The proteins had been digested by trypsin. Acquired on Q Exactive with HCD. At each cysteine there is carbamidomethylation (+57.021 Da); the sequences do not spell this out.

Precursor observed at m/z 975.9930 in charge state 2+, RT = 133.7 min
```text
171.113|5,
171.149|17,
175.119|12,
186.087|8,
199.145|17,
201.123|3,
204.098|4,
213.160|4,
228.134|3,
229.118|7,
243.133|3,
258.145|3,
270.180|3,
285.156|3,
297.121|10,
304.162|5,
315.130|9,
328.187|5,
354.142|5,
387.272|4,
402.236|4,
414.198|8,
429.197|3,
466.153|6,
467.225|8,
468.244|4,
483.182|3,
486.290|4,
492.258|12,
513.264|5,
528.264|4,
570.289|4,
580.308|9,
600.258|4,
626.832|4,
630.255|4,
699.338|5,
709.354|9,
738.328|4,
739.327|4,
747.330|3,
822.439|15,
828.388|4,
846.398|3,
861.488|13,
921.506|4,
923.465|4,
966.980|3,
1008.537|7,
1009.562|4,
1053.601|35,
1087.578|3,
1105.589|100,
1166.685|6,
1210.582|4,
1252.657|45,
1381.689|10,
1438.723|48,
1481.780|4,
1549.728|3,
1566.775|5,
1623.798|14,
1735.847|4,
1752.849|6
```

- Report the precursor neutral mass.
  It is 1949.971 Da, since (m/z − 1.00728) × 2 gives that value.

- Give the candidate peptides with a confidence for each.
  VVEGQGEFPSVLELYER
How sure: 99%

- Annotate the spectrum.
  175.119 is y1 | 304.162 is y2 | 467.225 is y3 | 580.308 is y4 | 709.354 is y5 | 822.439 is y6 | 921.506 is y7 | 1008.537 is y8 | 1105.589 is y9 | 1252.657 is y10 | 626.832 is y10²⁺ | 1381.689 is y11 | 1438.723 is y12 | 1566.775 is y13 | 1623.798 is y14 | 1752.849 is y15 | 199.145 is b2 | 328.187 is b3 | 513.264 is b5 | 570.289 is b6 | 699.338 is b7 | 846.398 is b8 | 1087.578 is y9-H2O | 828.388 is b8-H2O | 171.149 is a2 | 966.980 is precursor-H2O²⁺ | 186.087 is internal-GQ | 201.123 is internal-VE-CO | 213.160 is internal-VL | 229.118 is internal-VE | 243.133 is internal-LE | 297.121 is internal-EGQ-H2O | 315.130 is internal-EGQ | 414.198 is internal-VEGQ

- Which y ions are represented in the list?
  y1, y2, y3, y4, y5, y6, y7, y8, y9, y10, y11, y12, y13, y14 and y15.

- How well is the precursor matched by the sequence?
  Error in ppm: -1.0 (calculated m/z 975.9940).

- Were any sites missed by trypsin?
  No site was missed.